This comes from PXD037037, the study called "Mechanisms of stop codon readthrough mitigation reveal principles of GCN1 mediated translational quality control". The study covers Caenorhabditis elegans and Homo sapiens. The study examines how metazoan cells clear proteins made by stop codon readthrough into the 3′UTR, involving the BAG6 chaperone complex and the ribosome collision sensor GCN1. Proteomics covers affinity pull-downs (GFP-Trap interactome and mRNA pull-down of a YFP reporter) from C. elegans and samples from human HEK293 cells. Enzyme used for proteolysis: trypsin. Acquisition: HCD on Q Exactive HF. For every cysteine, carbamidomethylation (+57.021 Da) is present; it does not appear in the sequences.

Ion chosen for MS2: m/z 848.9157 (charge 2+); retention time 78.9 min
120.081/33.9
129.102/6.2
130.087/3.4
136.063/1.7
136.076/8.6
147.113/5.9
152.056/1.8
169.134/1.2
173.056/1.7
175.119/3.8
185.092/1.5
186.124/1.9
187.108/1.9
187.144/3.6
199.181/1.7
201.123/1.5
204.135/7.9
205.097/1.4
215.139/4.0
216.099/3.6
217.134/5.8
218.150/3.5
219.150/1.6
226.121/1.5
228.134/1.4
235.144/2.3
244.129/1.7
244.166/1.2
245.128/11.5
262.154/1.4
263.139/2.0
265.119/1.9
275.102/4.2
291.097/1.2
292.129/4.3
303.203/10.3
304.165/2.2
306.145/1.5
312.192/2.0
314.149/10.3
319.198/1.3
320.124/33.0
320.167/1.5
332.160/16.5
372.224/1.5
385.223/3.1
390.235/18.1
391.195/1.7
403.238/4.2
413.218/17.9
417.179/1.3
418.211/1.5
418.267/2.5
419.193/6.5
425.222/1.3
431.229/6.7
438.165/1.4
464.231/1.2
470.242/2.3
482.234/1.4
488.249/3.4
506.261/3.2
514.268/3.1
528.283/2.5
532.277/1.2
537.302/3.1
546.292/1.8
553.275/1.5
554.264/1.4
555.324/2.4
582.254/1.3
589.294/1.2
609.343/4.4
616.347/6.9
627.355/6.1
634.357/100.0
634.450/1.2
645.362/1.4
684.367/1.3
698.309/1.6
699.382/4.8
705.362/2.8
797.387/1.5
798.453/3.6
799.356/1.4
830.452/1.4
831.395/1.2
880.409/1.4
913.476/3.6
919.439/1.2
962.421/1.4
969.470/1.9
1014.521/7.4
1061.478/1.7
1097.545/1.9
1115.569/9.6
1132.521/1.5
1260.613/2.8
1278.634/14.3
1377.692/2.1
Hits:
- DGFVYTTDVGSHTVAK (confidence 99%)
Mods: none; Precursor error: +3.8 ppm; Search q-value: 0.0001; From protein: Probable peptidyl-glycine alpha-amidating monooxygenase pamn-1 (pamn-1, P83388)
Peak annotations: {"immonium F": 120.081, "b3": 320.124, "y12": 1278.634, "y11": 1115.569, "immonium Y": 136.076, "y10": 1014.521, "b4": 419.193, "y1-H2O": 129.102, "y1": 147.113, "y7": 699.382, "a3": 292.129, "y9": 913.476, "y8": 798.453, "y2": 218.150, "y1-NH3": 130.087, "y12-H2O": 1260.613, "y4": 418.267, "y5": 555.324, "int(GFV)": 304.165, "y13": 1377.692, "int(VGS)": 244.129, "b2": 173.056, "a4": 391.195, "int(VGS-H2O)": 226.121, "y2-NH3": 201.123, "a5": 554.264, "b5": 582.254}